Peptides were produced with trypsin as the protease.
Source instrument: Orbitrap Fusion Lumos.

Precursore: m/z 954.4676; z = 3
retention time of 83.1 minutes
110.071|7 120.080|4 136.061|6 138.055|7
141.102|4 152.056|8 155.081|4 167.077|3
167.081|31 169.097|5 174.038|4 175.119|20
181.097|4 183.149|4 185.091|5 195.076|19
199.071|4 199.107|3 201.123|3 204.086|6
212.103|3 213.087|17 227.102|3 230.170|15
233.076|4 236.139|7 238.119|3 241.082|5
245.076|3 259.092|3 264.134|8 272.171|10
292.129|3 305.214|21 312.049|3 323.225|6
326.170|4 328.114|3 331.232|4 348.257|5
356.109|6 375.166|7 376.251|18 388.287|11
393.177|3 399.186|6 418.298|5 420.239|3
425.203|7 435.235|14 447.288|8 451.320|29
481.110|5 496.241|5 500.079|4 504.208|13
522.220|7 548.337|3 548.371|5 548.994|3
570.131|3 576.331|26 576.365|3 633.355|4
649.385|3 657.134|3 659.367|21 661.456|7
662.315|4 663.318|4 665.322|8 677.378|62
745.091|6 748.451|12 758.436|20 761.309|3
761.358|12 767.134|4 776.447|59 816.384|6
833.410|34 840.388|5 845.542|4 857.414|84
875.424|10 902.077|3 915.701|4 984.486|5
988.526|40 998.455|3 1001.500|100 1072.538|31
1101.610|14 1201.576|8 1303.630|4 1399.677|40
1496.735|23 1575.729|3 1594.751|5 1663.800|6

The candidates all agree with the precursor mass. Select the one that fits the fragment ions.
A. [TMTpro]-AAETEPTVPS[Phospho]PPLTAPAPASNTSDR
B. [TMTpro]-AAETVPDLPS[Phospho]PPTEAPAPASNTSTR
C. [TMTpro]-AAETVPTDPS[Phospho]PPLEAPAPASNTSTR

Choice B, [TMTpro]-AAETVPDLPS[Phospho]PPTEAPAPASNTSTR. In terms of matched b and y ions, the counts are 5 for A, 15 for B and 11 for C.

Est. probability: 99%
What each peak is:
- y_10, 1001.500
- b_4, 677.378
- b_5, 776.447
- y_14, 1399.677
- b_7, 988.526
- y_8, 833.410
- y_11, 1072.538
- b_3, 576.331
- y_15, 1496.735
- cleaved tag, 305.214
- b_4-H2O, 659.367
- y_1, 175.119
- b_5-H2O, 758.436
- b_1, 376.251
- internal PD, 213.087
- b_8, 1101.610
- a_5, 748.451
- y_12, 1201.576
- b_2, 447.288
- y_6, 665.322
- internal PPTE, 425.203
- internal PTEA, 399.186
- y_8-NH3, 816.384
- internal AP, 169.097
- internal PPTEA, 496.241
- a_1, 348.257
- internal PD-CO, 185.091
- internal AP-CO, 141.102
- internal PDL, 326.170
- internal PT-H2O, 181.097
- a_4, 649.385
- internal PT, 199.107
- internal TV, 201.123
- a_3, 548.337